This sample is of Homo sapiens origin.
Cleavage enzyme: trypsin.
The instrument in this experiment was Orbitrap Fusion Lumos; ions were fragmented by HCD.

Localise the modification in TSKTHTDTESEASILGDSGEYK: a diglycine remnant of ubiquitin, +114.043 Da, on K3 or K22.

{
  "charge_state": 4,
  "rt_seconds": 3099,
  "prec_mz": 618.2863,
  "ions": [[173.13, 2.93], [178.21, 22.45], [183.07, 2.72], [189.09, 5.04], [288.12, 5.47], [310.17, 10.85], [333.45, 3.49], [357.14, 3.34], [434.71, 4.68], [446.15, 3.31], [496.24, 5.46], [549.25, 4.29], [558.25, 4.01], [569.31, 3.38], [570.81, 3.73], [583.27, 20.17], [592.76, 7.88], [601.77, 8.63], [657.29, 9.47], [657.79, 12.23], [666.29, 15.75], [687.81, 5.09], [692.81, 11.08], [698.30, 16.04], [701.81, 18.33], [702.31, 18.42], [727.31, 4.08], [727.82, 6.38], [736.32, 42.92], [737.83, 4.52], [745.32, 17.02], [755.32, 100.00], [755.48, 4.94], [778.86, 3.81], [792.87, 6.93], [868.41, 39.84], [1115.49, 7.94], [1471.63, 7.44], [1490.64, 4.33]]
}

The modification is located at K3, i.e. TSK(gg)THTDTESEASILGDSGEYK. The fragment evidence, b12++ at 701.81, y7 at 755.32 and y8 at 868.41, agrees with K3 but not with K22.

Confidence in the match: high, 99%
Interpreted peaks: 310.17 -> y2 | 496.24 -> y4 | 583.27 -> y5 | 698.30 -> y6 | 755.32 -> y7 | 868.41 -> y8 | 434.71 -> y8++ | 189.09 -> b2 | 1115.49 -> b9 | 558.25 -> b9++ | 601.77 -> b10++ | 666.29 -> b11++ | 701.81 -> b12++ | 745.32 -> b13++ | 549.25 -> b9-H2O++ | 592.76 -> b10-H2O++ | 657.29 -> b11-H2O++ | 692.81 -> b12-H2O++ | 1471.63 -> b13-H2O | 736.32 -> b13-H2O++ | 792.87 -> b14-H2O++ | 288.12 -> int. SEA | 657.79 -> b11-H2O++ iso1 | 702.31 -> b12++ iso1